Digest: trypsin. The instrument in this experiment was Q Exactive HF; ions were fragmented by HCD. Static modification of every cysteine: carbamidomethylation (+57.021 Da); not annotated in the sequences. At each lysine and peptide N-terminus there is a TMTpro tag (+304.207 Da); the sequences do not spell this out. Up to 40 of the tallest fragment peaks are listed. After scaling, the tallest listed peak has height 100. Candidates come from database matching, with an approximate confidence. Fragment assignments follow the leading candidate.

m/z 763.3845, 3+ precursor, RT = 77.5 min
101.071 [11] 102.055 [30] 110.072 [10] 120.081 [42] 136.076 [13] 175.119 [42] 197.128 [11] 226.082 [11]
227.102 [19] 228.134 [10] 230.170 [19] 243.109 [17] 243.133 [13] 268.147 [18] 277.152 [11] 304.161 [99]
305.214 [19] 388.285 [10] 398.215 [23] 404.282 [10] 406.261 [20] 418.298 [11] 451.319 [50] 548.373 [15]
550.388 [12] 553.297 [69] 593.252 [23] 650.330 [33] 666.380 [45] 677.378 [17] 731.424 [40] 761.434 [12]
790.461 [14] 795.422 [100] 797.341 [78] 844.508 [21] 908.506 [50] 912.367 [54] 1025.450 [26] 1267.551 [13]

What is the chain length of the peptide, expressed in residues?
17 residues.

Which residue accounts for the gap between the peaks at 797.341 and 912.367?
The gap amounts to 115.026; the matching residue is aspartate (D) at residue mass 115.027.

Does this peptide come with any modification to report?
Yes, specifically oxidation on M2.

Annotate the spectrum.
y1 +R at 175.119; y2 +E at 304.161; y5 +SSD at 593.252; y7 +GF at 797.341; y8 +D at 912.367; y9 +L at 1025.450; y11 +NQ at 1267.551; b1 +T at 406.261; b2 +M[Oxidation] at 553.297; b3 +L at 666.380; b4 +E at 795.422; b5 +L at 908.506; b4-CH4SO at 731.424; b5-CH4SO at 844.508; LN internal at 228.134; NQ internal at 243.109; LE internal at 243.133; imm(Q) at 101.071; imm(E) at 102.055; imm(F) at 120.081; cleaved tag at 305.214

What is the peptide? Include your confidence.
TM[Oxidation]LELLNQLDGFSSDER (almost certain, 99%)

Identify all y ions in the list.
y1, y2, y5, y7, y8, y9 and y11.

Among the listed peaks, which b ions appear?
b1, b2, b3, b4 and b5.

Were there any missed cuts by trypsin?
None were missed.

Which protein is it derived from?
26S proteasome regulatory subunit 6A homolog A (RPT5A, Q9SEI2), residues 294 to 310; it is shared, with other genes numbering 4.